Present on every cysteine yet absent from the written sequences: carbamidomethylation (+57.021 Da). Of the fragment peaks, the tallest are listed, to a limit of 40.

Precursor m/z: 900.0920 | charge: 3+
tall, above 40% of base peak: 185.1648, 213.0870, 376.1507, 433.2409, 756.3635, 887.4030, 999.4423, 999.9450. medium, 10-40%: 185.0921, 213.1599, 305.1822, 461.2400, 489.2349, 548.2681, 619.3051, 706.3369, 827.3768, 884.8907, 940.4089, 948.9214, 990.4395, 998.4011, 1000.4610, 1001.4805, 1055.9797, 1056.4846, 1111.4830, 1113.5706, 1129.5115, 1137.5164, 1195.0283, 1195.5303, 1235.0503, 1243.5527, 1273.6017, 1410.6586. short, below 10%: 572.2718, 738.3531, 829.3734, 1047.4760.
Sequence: IVPDYLTQDNEHCLIMHADGAGTK, 99%
PTMs: only the fixed ones | Formula: C115H180N32O39S2 | Mass error: +0.5 ppm | Intensity explained: 89% | Bond coverage: 17 of 23 | Taxon: Flavobacterium johnsoniae | Neutral mass: 2697.254 Da | Stretches of unproven order: I1-V2, N10-E11, G20-A21, G22-K24
Matched peaks: int PD-CO at 185.0921; a2 at 185.1648; int PD at 213.0870; b2 at 213.1599; y3 at 305.1822; int PDY at 376.1507; y5 at 433.2409; int PDYL at 489.2349; y6 at 548.2681; y7 at 619.3051; y8-H2O at 738.3531; y8 at 756.3635; y15 2+ at 827.3768; y22 3+ at 829.3734; y16 2+ at 884.8907; y9 at 887.4030; y17-NH3 2+ at 940.4089; y17 2+ at 948.9214; y18-H2O 2+ at 990.4395; y18 2+ at 999.4423; y18 2+ isotope at 999.9450; y19-NH3 2+ at 1047.4760; y19 2+ at 1055.9797; y19 2+ isotope at 1056.4846; y11 at 1113.5706; y20 2+ at 1137.5164; y21 2+ at 1195.0283; y21 2+ isotope at 1195.5303; y22-NH3 2+ at 1235.0503; y22 2+ at 1243.5527; y12 at 1273.6017; y13 at 1410.6586

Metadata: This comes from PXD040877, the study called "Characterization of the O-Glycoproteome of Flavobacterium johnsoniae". The origin of the sample is Flavobacterium johnsoniae UW101. Sample conditions: strain: UW101; extract: SDS-PAGE gel bands, trypsin digest. The digesting enzyme was trypsin. Spectra were acquired on Orbitrap Fusion Lumos.